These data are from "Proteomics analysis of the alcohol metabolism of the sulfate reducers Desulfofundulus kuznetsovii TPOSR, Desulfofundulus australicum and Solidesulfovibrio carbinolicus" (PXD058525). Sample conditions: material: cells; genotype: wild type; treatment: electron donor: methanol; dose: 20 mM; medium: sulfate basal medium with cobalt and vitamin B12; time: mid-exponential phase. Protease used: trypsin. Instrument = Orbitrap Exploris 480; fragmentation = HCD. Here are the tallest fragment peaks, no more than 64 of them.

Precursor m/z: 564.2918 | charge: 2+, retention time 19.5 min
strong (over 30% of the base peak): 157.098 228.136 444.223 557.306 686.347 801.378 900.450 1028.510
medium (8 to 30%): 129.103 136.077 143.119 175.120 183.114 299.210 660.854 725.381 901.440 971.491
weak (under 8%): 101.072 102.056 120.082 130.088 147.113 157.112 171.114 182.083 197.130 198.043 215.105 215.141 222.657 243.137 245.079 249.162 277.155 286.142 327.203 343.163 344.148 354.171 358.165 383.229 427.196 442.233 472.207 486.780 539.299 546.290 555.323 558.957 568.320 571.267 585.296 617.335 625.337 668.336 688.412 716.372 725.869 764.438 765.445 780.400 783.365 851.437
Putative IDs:
  VGAVDELPGDR 99%
Modified residues: none; Calculated mass: 1126.5619 Da; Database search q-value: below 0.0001; Neutral mass: 1126.569 Da
Fragment matches: 102.056 [E immonium], 129.103 [a2], 143.119 [int AV-CO], 157.098 [b2], 171.114 [int AV], 175.120 [y1], 215.105 [int VD], 215.141 [int EL-CO], 228.136 [b3], 243.137 [int EL], 245.079 [int DE], 286.142 [int AVD], 299.210 [a4], 327.203 [b4], 343.163 [int GAVD], 344.148 [int VDE], 358.165 [int DEL], 427.196 [y4-NH3], 442.233 [b5], 444.223 [y4], 539.299 [y5-H2O], 557.306 [y5], 571.267 [b6], 668.336 [y6-H2O], 686.347 [y6], 783.365 [y7-H2O], 801.378 [y7], 900.450 [y8], 971.491 [y9], 1028.510 [y10]